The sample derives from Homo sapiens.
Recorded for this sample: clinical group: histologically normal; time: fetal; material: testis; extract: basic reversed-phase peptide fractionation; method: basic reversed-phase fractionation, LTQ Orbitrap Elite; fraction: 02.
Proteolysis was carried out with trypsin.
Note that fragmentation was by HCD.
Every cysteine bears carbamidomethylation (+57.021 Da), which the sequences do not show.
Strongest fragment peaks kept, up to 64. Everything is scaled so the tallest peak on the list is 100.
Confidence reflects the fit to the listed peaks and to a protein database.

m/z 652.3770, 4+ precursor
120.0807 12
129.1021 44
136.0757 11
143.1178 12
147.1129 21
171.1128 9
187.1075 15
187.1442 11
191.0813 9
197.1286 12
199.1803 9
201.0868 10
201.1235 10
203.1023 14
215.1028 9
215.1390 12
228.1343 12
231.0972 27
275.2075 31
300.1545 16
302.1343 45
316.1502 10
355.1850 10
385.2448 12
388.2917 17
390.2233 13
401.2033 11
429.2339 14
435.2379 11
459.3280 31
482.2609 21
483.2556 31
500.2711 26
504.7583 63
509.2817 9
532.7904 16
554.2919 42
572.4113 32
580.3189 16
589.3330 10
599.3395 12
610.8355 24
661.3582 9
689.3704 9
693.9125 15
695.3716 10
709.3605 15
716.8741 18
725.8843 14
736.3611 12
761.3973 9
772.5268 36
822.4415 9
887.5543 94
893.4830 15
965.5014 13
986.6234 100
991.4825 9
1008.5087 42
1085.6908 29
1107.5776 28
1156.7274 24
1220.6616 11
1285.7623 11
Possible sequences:
- (+43.01)-TKVHAELADVLTEAVVDSILAIKK [high, 99%]
PTMs: carbamylation on the N-terminus
Molecular formula: C116H200N30O37
Precursor error: +3.8 ppm
Share of listed intensity explained: 82%
Bonds covered: 19 of 23
Protein match: T-complex protein 1 subunit zeta (CCT6A, P40227)
Precursor neutral mass: 2605.479 Da
Order taken from the database: T1-H4, S18-I19
Peak identities: 129.1021 [y1-H2O]; 143.1178 [internal AV-CO]; 147.1129 [y1]; 171.1128 [internal AV]; 187.1075 [internal DV-CO]; 187.1442 [internal LT-CO]; 197.1286 [internal LT-H2O]; 201.0868 [internal AE]; 201.1235 [internal SI]; 203.1023 [internal TE-CO]; 215.1028 [internal DV]; 215.1390 [internal LT]; 231.0972 [internal TE]; 275.2075 [y2]; 300.1545 [internal LAD]; 302.1343 [internal TEA]; 316.1502 [internal DSI]; 355.1850 [b6²⁺]; 385.2448 [internal SILA]; 388.2917 [y3]; 401.2033 [internal TEAV]; 429.2339 [internal DVLT]; 459.3280 [y4]; 504.7583 [b9²⁺]; 509.2817 [b4]; 554.2919 [b10²⁺]; 572.4113 [y5]; 580.3189 [b5]; 610.8355 [b11²⁺]; 661.3582 [b12²⁺]; 693.9125 [y13²⁺]; 709.3605 [b6]; 716.8741 [b13-H2O²⁺]; 725.8843 [b13²⁺]; 761.3973 [b14²⁺]; 772.5268 [y7]; 822.4415 [b7]; 887.5543 [y8]; 893.4830 [b8]; 986.6234 [y9]; 991.4825 [b9-NH3]; 1008.5087 [b9]; 1085.6908 [y10]; 1107.5776 [b10]; 1156.7274 [y11]; 1220.6616 [b11]; 1285.7623 [y12]